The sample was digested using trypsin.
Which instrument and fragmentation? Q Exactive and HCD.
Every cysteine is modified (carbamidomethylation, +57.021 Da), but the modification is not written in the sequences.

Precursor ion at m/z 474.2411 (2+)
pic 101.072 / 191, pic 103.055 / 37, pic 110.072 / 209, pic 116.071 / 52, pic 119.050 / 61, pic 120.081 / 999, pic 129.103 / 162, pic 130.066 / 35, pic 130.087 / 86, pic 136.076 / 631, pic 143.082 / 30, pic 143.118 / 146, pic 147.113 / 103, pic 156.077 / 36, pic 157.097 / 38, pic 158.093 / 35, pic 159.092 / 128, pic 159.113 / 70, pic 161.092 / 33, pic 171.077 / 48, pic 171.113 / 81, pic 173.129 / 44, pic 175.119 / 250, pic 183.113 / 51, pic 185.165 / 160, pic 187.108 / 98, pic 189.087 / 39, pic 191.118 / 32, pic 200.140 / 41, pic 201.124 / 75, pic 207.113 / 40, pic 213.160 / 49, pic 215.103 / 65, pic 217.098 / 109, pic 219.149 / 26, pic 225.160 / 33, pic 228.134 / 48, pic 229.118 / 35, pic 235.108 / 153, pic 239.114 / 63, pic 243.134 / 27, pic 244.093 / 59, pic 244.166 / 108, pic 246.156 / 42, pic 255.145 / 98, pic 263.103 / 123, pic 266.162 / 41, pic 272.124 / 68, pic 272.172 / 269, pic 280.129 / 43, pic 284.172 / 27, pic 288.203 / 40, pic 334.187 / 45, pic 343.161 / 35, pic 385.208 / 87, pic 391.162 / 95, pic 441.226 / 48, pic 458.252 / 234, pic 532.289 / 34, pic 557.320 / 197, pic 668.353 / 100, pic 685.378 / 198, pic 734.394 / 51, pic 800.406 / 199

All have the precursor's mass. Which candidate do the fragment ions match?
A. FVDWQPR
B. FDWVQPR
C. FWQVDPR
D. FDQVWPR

Option D. Matching the b and y ions to the spectrum gives 3 for A, 5 for B, 3 for C and 8 for D.

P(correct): 99%
Labelled peaks: immonium Q at 101.072 | immonium F at 120.081 | y1-NH3 at 158.093 | immonium W at 159.092 | y1 at 175.119 | internal-QV-CO at 200.140 | internal-QV at 228.134 | a2 at 235.108 | internal-DQ at 244.093 | y2-NH3 at 255.145 | b2 at 263.103 | y2 at 272.172 | internal-DQV at 343.161 | b3 at 391.162 | y3-NH3 at 441.226 | y3 at 458.252 | y4 at 557.320 | y5-NH3 at 668.353 | y5 at 685.378 | y6 at 800.406